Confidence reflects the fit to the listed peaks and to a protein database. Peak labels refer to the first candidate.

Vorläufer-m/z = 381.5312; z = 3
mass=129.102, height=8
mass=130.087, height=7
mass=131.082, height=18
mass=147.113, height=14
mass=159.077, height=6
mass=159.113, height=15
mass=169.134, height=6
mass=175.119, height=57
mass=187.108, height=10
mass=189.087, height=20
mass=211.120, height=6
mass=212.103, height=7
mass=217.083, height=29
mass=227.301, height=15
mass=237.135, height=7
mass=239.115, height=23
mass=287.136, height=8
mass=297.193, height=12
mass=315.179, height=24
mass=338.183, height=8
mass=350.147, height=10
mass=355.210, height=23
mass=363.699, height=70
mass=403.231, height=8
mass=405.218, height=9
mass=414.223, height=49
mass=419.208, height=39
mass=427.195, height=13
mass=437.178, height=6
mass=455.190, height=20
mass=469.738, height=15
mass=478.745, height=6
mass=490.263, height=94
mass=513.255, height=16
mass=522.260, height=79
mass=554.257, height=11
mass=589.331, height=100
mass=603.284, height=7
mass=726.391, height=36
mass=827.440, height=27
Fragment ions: 175.119 y1 +R, 403.231 y3 +VE, 490.263 y4 +S, 589.331 y5 +V, 726.391 y6 +H, 363.699 y6^2+, 827.440 y7 +T, 414.223 y7^2+, 478.745 y8^2+ +E, 522.260 y9^2+ +S, 187.108 b2 +VS, 554.257 b5 +ETH, 287.136 y2-NH3, 405.218 y7-H2O^2+, 469.738 y8-H2O^2+, 513.255 y9-H2O^2+, 159.113 a2, 189.087 internal SE-CO, 211.120 internal TH-CO, 217.083 internal SE, 237.135 internal HV, 239.115 internal TH, 338.183 internal THV, 455.190 internal SETH
Match: VSETHVSVER
Certainty: confident
PTMs: none | Elemental formula: C47H79N15O18 | Monoisotopic mass: 1141.5728 Da | Precursor mass error: -0.9 ppm | Matched intensity: 77% | Observed mass: 1141.572 Da | Residues the ladder does not order: V8-E9

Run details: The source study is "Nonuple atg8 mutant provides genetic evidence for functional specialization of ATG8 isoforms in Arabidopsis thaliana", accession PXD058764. Sample from Arabidopsis thaliana. Experimental condition: strain: Col-0; material: seedlings, 7-day-old; extract: streptavidin pull-down of biotinylated proteins, on-bead trypsin digest. Peptides were generated by digestion with trypsin. Data were collected with HCD fragmentation on Orbitrap Exploris 480.